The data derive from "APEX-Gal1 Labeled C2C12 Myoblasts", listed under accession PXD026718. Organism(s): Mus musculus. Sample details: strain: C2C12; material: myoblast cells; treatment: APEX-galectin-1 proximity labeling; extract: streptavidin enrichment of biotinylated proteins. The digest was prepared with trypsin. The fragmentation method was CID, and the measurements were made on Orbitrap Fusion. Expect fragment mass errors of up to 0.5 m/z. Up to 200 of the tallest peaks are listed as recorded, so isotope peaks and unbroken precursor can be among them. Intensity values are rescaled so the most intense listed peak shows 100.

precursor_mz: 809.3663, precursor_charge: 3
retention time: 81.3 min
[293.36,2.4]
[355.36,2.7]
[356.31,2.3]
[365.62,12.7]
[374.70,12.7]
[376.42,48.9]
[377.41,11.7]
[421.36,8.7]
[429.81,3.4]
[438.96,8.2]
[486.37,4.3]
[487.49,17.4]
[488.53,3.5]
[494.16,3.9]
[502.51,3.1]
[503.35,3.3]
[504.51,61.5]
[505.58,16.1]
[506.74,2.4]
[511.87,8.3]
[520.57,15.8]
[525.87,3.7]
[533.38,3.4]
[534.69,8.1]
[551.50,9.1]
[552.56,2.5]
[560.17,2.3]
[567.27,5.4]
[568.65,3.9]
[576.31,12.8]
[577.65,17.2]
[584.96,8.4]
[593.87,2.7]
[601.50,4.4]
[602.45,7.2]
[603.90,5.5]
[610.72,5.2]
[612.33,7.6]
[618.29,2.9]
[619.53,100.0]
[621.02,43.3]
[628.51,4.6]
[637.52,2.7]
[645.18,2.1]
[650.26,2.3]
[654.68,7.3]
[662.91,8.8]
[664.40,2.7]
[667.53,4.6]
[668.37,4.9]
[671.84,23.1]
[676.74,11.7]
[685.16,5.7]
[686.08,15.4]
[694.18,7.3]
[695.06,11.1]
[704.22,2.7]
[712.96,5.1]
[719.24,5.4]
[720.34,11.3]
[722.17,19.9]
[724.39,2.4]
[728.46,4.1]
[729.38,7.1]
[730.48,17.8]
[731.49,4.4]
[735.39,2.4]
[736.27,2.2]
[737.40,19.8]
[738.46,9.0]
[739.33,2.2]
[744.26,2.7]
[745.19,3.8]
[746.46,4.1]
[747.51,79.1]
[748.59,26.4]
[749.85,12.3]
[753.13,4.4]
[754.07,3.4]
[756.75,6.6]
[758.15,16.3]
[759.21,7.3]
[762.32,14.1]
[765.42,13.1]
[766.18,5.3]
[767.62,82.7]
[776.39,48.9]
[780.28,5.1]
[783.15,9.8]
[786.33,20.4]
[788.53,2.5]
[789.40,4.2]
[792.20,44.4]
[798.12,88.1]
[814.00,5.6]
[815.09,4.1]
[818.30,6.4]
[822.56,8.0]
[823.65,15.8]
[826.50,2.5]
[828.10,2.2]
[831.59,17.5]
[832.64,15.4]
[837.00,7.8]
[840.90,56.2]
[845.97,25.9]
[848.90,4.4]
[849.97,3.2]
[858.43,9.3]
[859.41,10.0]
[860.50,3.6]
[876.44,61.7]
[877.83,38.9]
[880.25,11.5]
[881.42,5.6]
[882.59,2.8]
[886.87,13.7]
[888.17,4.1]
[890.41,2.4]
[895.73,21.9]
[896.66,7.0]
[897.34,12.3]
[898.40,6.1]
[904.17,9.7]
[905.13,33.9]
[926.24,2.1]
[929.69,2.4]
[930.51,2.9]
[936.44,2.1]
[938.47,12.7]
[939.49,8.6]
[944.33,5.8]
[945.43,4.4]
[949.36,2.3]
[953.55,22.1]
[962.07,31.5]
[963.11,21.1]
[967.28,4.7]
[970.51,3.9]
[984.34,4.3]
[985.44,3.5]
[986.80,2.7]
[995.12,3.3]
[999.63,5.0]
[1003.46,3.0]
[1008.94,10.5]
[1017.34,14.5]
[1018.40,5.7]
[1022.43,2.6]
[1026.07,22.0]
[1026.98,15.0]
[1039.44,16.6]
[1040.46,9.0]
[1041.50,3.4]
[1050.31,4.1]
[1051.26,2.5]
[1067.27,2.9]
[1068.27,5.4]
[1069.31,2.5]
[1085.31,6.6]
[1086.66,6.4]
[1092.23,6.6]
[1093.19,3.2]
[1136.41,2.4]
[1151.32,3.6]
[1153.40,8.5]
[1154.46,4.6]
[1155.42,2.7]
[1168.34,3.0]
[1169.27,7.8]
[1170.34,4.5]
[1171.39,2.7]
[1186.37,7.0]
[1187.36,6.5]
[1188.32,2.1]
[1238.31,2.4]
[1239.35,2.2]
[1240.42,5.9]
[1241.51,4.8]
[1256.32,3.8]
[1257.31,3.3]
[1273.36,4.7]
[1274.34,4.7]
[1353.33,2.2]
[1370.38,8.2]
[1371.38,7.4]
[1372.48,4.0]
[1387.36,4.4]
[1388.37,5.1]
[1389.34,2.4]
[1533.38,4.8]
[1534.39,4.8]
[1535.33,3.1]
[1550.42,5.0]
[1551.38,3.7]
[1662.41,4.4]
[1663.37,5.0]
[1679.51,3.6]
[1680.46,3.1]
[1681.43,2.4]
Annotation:
376.42	y1+
504.51	y2+
619.53	y3+
747.51	y4+
876.44	y5+
438.96	y5++
1039.44	y6+
520.57	y6++
577.65	y7++
621.02	y8++
722.17	y10++
765.42	y11++
938.47	y13++
551.50	b5+
737.40	b6+
897.34	b7+
962.07	b16++
1026.07	b17++
487.49	y2-NH3+
730.48	y4-NH3+
720.34	b6-NH3+
584.96	b10-H2O++
831.59	b14-H2O++
377.41	y1+ M+1
488.53	y2-NH3+ M+1
505.58	y2+ M+1
552.56	b5+ M+1
731.49	y4-NH3+ M+1
738.46	b6+ M+1
748.59	y4+ M+1
898.40	b7+ M+1
1040.46	y6+ M+1
ID: QDGHLWC[+57.0215]STTSNYEQDQK[+229.1629]
Confidence: 99%
Lower-ranked matches: nothing close
Mods: carbamidomethylation on C7 and a TMT 6/10/11-plex tag on K18 | Chemical formula: C99[13C]4H153N28[15N]O37S | Bond coverage: 12 of 17